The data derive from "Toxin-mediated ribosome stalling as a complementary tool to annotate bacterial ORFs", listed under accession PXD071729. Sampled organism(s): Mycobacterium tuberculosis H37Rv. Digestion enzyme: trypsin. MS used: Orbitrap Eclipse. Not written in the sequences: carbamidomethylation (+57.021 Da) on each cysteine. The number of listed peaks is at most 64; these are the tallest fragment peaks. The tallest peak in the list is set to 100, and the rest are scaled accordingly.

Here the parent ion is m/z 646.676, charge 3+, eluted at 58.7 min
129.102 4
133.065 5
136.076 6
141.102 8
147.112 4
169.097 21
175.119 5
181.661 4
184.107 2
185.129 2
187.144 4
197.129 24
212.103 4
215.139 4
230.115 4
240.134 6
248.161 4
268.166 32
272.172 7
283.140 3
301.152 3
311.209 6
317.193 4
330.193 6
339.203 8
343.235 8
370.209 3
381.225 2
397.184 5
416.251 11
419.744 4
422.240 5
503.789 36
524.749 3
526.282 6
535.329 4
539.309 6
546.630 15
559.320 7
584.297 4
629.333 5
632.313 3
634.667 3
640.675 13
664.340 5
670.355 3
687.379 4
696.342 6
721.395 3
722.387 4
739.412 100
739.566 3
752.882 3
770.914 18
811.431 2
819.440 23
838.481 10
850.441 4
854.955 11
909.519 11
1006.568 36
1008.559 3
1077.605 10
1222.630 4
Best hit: QTAPPVRPMTSDQLPATK (0.90)
Modified residues: none | Chemical formula: C83H140N24O27S | Calculated mass: 1937.0040 Da | Explained intensity: 25% | Backbone bonds with an ion: 7 of 17 | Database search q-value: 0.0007 | Protein: Conserved protein (Rv2237A, I6XDU8) | Observed mass: 1937.006 Da | Order not shown by the fragments: Q1-T2, V6-L14, P15-A16
Ion assignments:
819.440  y15^2
770.914  y14^2
546.630  y15^3
640.675  prec-H2O^3
854.955  y16^2
416.251  y4
339.203  internal-QLP
696.342  b13-H2O^2
664.340  y12-NH3^2
147.112  y1
248.161  y2
230.115  b2
129.102  y1-H2O
722.387  y13^2
212.103  b2-H2O
752.882  b14-H2O^2
632.313  b12-H2O^2
283.140  b3-H2O
301.152  b3
Likely co-fragmented peptide: LTAPAVPNGQPVK, charge 2, m/z 646.37; its peaks: b2 215.139, y3 343.235, y7 739.412, y8 838.481, y9 909.519, y10 1006.568, y11 1077.605